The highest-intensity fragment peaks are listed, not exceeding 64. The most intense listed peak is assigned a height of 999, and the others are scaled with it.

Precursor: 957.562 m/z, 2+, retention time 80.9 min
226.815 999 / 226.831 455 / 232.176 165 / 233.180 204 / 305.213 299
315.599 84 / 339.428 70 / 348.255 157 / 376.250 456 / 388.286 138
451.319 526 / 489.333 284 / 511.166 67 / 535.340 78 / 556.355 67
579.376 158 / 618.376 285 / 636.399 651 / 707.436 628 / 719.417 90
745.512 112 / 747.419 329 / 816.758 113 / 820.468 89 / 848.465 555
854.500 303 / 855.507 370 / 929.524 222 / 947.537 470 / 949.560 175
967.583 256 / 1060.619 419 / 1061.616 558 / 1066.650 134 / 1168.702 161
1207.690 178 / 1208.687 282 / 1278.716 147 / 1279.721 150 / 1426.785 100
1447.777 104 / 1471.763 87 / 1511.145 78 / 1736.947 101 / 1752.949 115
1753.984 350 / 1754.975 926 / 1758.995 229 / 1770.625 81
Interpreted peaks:
451.319 → y_1 +K[TMTpro]
579.376 → y_2 +Q
636.399 → y_3 +G
707.436 → y_4 +A
854.500 → y_5 +F
967.583 → y_6 +L
1066.650 → y_7 +V
376.250 → b_1 +[TMTpro]-A
489.333 → b_2 +L
618.376 → b_3 +E
747.419 → b_4 +E
848.465 → b_5 +T
947.537 → b_6 +V
1060.619 → b_7 +L
1207.690 → b_8 +F
1278.716 → b_9 +A
1279.721 → y_9-17
929.524 → b_6-18
348.255 → a_1
820.468 → a_5
305.213 → cleaved tag
Putative IDs:
1. [TMTpro]-ALEETVLFAGQK[TMTpro], high
Modifications: a TMTpro tag on the N-terminus and a TMTpro tag on K12 | Elemental formula: C75[13C]14H146N16[15N]4O25 | Monoisotopic mass: 1913.1119 Da | Share of listed intensity explained: 51% | Cleavages seen: 11 of 11

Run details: The digest was prepared with trypsin. Which instrument? Orbitrap Fusion Lumos.